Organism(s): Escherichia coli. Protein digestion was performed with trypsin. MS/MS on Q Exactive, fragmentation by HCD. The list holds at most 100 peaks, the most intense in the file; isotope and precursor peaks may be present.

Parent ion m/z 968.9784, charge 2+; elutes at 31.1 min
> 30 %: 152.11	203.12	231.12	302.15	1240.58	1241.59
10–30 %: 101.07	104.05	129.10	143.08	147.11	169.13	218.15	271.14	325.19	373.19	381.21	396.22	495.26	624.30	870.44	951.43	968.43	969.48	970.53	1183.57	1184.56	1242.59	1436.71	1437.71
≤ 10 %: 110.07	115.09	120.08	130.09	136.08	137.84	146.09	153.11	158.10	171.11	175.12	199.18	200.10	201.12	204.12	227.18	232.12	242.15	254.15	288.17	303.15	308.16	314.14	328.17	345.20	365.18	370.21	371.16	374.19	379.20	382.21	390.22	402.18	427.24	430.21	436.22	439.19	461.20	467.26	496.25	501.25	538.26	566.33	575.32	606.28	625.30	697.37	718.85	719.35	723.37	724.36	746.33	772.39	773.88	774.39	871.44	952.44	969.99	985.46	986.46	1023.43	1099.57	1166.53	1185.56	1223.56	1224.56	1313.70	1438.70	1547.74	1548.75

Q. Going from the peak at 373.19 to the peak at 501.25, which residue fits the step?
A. Gap 128.06: glutamine (Q), residue mass 128.06.

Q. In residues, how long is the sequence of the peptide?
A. Residues: 17.

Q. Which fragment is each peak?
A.
m/z 1240.58: y11
m/z 302.15: b3
m/z 203.12: a2
m/z 231.12: b2
m/z 1241.59: y11 M+1
m/z 1183.57: y10
m/z 624.30: y5
m/z 1436.71: y12
m/z 495.26: y4
m/z 1184.56: y10 M+1
m/z 271.14: int(AAQ)
m/z 870.44: y7
m/z 218.15: y2
m/z 1437.71: y12 M+1
m/z 373.19: b4
m/z 396.22: int(AQK[Crotonyl])
m/z 1242.59: y11 M+2
m/z 325.19: int(QK[Crotonyl])
m/z 129.10: y1-H2O
m/z 147.11: y1
m/z 104.05: imm M
m/z 101.07: imm Q
m/z 143.08: int(AA)
m/z 381.21: y3
m/z 467.26: int(AAQK[Crotonyl])
m/z 136.08: imm Y
m/z 625.30: y5 M+1
m/z 723.37: y6
m/z 200.10: int(AQ)
m/z 345.20: a4
m/z 871.44: y7 M+1
m/z 130.09: y1-NH3
m/z 501.25: b5
m/z 985.46: y8
m/z 1438.70: y12 M+2
m/z 303.15: b3 M+1
m/z 773.88: y13-H2O++
m/z 697.37: b6
m/z 1223.56: y11-NH3
m/z 1547.74: y13-NH3
m/z 171.11: int(VA)
m/z 371.16: int(GPTD)
m/z 120.08: imm F
m/z 242.15: int(VAA)
m/z 382.21: int(QK[Crotonyl]G)
m/z 115.09: int(AA-CO)
m/z 232.12: b2 M+1
m/z 254.15: int(K[Crotonyl]G)
m/z 204.12: a2 M+1
m/z 986.46: y8 M+1
m/z 314.14: int(PTD)
m/z 718.85: y12++
m/z 1166.53: y10-NH3
m/z 374.19: b4 M+1
m/z 461.20: int(PTDF)
m/z 719.35: y12++ M+1
m/z 606.28: y5-H2O
m/z 1224.56: y11-NH3 M+1
m/z 370.21: int(VAAQ)
m/z 774.39: y13-H2O++ M+1
m/z 201.12: y2-NH3

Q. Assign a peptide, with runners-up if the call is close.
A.
1. MVAAQK[Crotonyl]GPTDFVENYAK, 0.99

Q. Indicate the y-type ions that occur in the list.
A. y1, y2, y3, y4, y5, y6, y7, y8, y10, y11 and y12.

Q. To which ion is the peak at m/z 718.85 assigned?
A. m/z 718.85 is assigned as y12++, that is, the last 12 residues (KGPTDFVENYAK), charge 2+.